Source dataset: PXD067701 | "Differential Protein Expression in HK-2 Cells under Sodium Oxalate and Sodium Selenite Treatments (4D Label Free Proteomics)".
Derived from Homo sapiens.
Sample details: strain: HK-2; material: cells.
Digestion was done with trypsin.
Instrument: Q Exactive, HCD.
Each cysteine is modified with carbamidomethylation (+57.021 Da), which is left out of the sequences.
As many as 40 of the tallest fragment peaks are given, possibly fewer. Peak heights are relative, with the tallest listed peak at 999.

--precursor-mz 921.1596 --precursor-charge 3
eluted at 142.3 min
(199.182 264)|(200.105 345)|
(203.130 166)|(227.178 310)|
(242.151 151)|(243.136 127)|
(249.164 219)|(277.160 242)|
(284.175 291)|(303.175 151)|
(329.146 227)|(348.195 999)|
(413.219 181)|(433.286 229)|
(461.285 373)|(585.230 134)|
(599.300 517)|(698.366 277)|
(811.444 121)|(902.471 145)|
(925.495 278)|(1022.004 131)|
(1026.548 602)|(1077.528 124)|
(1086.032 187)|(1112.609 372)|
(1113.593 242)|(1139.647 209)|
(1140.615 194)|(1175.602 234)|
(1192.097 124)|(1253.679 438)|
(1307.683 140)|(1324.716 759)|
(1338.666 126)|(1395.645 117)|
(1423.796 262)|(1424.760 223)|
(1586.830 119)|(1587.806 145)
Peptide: LAYLLQQTDEYVANLTNLVWEHK
Est. probability: 99%
Alternatives: none close
Chemical formula: C127H193N31O38
Theoretical neutral mass: 2760.4123 Da
Precursor error: +16.2 ppm
Share of listed intensity explained: 73%
Cleavages seen: 14 of 22
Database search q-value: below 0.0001
Source protein: SWI/SNF-related matrix-associated actin-dependent regulator of chromatin subfamily A member 2 (SMARCA2, P51531)
Precursor neutral mass: 2760.457 Da
Labelled peaks:
348.20: b3
1324.72: y11
1026.55: y8
599.30: y4
1253.68: y10
461.29: b4
227.18: internal LL
284.18: y2
925.50: y7
698.37: y5
199.18: internal LL-28
1423.80: y12
277.16: internal YL
1175.60: b10
433.29: a4
249.16: internal YL-28
1139.65: y9
1086.03: y18-17^2
413.22: y3
242.15: internal LQ
1307.68: y11-17
1022.00: y17-17^2
1338.67: b11
811.44: y6
1586.83: y13